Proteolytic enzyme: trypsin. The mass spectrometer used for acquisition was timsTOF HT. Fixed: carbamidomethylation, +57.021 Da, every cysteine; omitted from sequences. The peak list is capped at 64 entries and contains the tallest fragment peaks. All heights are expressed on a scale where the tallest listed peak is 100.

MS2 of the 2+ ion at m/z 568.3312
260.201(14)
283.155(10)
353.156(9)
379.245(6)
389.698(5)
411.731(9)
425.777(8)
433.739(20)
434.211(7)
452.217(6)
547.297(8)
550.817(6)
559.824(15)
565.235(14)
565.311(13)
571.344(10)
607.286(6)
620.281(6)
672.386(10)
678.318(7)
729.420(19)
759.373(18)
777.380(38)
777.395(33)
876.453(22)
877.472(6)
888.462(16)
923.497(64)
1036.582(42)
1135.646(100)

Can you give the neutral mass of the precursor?
1134.648 Da, where the mass equals 2 times (m/z − 1.00728).

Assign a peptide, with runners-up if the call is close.
1. VLGHGTPDVLK - 99%

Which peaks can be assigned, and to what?
260.201 (y2), 571.344 (y5), 672.386 (y6), 729.420 (y7), 433.739 (y8(2+)), 923.497 (y9), 1036.582 (y10), 565.311 (b6), 283.155 (b6(2+)), 777.395 (b8), 876.453 (b9), 547.297 (b6-18), 759.373 (b8-18), 559.824 (precursor-17(2+)), 1135.646 (precursor), 353.156 (internal GHGT)

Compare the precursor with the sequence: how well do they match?
Theoretical m/z = 568.3271, thus error = +7.2 ppm.

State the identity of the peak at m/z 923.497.
The identity of the m/z 923.497 peak is y9: the last 9 residues (GHGTPDVLK), charge 1+.

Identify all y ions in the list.
y2, y5, y6, y7, y8, y9 and y10.